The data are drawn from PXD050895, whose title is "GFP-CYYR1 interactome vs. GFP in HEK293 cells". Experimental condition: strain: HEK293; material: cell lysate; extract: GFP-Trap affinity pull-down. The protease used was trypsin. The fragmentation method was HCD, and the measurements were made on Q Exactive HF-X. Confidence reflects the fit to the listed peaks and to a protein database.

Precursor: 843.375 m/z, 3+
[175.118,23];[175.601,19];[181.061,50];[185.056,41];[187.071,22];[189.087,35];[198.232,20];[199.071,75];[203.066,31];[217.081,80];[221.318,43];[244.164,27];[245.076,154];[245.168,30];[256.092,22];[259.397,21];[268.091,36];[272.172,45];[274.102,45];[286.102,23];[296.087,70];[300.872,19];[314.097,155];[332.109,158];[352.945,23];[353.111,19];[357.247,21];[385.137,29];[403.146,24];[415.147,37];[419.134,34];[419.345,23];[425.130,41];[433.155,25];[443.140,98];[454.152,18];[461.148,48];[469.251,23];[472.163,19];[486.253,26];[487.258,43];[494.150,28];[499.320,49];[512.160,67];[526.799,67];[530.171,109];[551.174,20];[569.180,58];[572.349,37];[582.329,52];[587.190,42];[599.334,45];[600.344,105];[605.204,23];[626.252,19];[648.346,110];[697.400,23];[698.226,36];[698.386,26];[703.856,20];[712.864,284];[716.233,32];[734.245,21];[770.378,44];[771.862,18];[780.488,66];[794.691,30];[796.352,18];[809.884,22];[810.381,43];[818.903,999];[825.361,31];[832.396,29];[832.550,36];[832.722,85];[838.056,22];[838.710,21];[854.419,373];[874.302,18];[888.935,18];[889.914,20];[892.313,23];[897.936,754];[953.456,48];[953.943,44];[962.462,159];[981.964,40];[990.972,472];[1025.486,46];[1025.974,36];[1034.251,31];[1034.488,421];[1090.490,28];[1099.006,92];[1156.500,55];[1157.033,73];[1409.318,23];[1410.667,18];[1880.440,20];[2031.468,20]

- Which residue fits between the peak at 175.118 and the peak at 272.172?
  They sit 97.054 apart, and that matches proline (P) (residue mass 97.053).

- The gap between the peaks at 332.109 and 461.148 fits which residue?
  Subtraction gives 129.039, which matches the residue mass of glutamate (E) (129.043).

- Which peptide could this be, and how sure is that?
  ESDESGESAPDEGGEGARAPQSIPR 99%

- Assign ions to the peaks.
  [(175.118, "y1"), (272.172, "y2"), (600.344, "y5"), (697.400, "y6"), (526.799, "y10(2+)"), (648.346, "y13(2+)"), (712.864, "y14(2+)"), (770.378, "y15(2+)"), (818.903, "y16(2+)"), (854.419, "y17(2+)"), (897.936, "y18(2+)"), (962.462, "y19(2+)"), (990.972, "y20(2+)"), (1034.488, "y21(2+)"), (1099.006, "y22(2+)"), (217.081, "b2"), (332.109, "b3"), (461.148, "b4"), (605.204, "b6"), (734.245, "b7"), (892.313, "b9"), (582.329, "y5-18"), (703.856, "y14-18(2+)"), (810.381, "y16-17(2+)"), (888.935, "y18-18(2+)"), (953.456, "y19-18(2+)"), (953.943, "y19-17(2+)"), (981.964, "y20-18(2+)"), (1025.486, "y21-18(2+)"), (1025.974, "y21-17(2+)"), (1090.490, "y22-17(2+)"), (199.071, "b2-18"), (314.097, "b3-18"), (443.140, "b4-18"), (530.171, "b5-18"), (587.190, "b6-18"), (716.233, "b7-18"), (874.302, "b9-18"), (189.087, "a2"), (433.155, "a4"), (185.056, "internal-SD-18"), (187.071, "internal-GE"), (203.066, "internal-SD"), (245.076, "internal-DE"), (256.092, "internal-ESG-18"), (274.102, "internal-ESG"), (403.146, "internal-ESGE")]